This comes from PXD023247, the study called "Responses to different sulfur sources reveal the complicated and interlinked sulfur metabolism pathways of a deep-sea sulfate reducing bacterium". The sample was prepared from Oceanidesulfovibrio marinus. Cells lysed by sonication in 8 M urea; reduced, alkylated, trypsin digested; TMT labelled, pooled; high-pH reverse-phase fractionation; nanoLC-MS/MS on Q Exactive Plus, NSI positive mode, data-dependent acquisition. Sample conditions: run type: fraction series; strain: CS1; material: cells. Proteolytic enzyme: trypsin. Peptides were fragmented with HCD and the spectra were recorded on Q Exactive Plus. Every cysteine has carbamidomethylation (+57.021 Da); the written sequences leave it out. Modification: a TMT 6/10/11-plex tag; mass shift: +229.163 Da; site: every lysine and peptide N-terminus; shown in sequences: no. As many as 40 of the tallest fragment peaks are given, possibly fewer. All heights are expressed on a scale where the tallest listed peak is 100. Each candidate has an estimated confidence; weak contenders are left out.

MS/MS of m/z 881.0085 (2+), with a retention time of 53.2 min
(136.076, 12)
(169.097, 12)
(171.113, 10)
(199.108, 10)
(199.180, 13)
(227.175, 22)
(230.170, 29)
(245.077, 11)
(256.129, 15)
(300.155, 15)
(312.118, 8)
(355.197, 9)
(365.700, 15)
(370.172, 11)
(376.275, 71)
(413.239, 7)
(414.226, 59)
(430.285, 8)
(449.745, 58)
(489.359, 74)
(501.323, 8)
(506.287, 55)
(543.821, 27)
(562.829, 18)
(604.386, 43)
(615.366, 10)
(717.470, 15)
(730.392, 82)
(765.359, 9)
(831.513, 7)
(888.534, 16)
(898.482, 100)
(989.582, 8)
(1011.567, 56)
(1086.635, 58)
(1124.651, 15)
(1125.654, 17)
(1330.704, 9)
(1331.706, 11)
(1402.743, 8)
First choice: VEELLNDITEK (prob. 60%)
Observed mass: 1760.002 Da
Fragment ions: 230.170 = whole tag; 376.275 = y1; 430.285 = a2